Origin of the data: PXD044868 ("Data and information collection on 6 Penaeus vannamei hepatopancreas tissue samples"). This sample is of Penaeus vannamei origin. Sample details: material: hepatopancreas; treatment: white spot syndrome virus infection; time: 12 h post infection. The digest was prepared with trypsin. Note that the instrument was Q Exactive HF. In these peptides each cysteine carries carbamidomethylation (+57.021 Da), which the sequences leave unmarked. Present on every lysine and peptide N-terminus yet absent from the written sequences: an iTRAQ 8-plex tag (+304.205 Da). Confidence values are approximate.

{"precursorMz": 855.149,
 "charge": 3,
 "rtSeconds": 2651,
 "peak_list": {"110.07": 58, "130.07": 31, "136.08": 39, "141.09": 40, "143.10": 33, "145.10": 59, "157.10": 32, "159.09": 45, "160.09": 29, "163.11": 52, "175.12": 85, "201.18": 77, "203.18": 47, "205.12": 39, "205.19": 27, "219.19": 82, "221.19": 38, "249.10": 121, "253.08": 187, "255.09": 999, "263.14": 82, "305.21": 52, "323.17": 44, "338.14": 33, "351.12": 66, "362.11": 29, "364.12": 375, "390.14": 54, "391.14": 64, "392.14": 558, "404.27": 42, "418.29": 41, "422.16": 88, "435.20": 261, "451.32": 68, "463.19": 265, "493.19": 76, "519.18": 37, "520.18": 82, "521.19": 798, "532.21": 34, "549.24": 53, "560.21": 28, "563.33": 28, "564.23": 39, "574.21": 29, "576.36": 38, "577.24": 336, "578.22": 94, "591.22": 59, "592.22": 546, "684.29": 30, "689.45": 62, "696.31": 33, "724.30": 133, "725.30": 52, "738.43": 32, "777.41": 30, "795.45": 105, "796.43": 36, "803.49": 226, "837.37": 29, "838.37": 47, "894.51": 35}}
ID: SAIINPPQSCILAVGGTEK [moderate, 75%]
Observed mass: 2562.425 Da
Peaks accounted for:
451.32,y1
738.43,y4
795.45,y5
894.51,y6
576.36,b3
689.45,b4
803.49,b5
563.33,y2-NH3